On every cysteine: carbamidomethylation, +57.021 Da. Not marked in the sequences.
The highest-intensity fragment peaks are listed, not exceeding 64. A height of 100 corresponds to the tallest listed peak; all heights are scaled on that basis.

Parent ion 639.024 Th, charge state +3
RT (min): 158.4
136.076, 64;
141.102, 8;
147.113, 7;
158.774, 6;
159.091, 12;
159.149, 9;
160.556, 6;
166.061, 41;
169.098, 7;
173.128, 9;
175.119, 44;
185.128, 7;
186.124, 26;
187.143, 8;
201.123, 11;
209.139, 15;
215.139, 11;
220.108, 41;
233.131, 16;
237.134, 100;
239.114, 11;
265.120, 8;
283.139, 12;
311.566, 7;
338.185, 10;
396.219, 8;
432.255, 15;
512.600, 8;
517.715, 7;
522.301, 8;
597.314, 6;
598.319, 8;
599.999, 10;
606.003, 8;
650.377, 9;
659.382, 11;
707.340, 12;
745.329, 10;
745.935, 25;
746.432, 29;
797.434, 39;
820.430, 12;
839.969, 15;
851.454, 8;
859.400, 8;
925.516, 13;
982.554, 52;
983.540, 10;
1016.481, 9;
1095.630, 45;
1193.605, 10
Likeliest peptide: VHTSPNAIIGKFQFTVR
Conf.: 99%
Modifications: none | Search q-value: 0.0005 | Order not fixed by the main ion series: P5-A7, F12-Q13, F14-V16
Peak annotations: y1 175.119 | y4 522.301 | y6 797.434 | y7 925.516 | y8 982.554 | y9 1095.630 | y13(2+) 745.935 | y15(2+) 839.969 | y16(3+) 606.003 | b2 237.134 | b3 338.185 | b7 707.340 | b8 820.430 | a2 209.139 | int(TV-28) 173.128 | int(AI) 185.128 | int(GK) 186.124 | int(TV) 201.123 | int(HT) 239.114 | int(PNA) 283.139 | y13(2+) 13C 746.432

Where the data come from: Peptides were generated by digestion with trypsin. Instrument: Q Exactive.